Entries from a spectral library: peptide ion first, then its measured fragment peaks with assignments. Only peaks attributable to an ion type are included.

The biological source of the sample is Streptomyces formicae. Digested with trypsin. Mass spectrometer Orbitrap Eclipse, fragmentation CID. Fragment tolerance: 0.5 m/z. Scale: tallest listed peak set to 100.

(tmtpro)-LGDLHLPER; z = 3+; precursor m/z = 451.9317
175.1 4 y1
326.2 22 y5^2
382.7 100 y6^2
401.2 42 y3
402.2 8 y3 13C
420.7 52 b5^2
477.2 19 b6^2
514.3 37 y4
515.2 7 y4 13C
590.4 80 b3 or b8^2
703.4 22 b4
704.5 7 b4 13C
How sure: confident, 99%